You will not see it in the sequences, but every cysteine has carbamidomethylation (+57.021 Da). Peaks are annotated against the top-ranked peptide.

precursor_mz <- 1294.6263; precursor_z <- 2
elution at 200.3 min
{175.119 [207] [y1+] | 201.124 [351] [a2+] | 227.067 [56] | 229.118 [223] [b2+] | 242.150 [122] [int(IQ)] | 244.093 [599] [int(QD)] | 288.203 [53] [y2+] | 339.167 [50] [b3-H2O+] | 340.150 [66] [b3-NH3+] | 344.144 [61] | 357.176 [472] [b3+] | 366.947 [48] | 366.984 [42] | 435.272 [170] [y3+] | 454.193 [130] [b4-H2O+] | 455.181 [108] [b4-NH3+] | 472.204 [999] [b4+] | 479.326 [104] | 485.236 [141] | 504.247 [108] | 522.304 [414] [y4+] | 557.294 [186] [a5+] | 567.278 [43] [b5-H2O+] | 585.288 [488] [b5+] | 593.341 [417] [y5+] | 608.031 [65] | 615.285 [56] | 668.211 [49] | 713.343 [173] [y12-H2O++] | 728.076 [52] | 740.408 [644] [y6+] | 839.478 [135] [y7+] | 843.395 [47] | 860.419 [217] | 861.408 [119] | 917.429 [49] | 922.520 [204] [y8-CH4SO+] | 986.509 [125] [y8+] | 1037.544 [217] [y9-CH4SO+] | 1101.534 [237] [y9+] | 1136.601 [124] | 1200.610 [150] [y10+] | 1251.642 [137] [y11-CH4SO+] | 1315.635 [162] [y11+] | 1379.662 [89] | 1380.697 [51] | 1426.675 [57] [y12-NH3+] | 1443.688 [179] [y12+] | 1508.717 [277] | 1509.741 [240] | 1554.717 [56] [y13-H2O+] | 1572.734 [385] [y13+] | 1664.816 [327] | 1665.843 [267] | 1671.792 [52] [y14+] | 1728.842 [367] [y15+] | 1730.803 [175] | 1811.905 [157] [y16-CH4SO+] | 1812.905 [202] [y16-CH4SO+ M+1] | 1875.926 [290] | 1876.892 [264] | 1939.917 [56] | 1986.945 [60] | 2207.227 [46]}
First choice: DIQDLKFGVEQDVDM(+15.99)VFASFIR
Assignment confidence: highly likely
Mods: oxidation on M15 | Calculated mass: 2587.2628 Da | Precursor error: -9.6 ppm | Matched intensity: 72% | Bonds covered: 19 of 21 | Protein's organism: Homo sapiens

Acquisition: The origin of the sample is Homo sapiens. Experimental condition: run type: fraction series; strain: HEK293; material: cells; dose: 25 µg peptide; fraction: 06. The protein sample was treated with trypsin for digestion. Peptide fragmentation: HCD.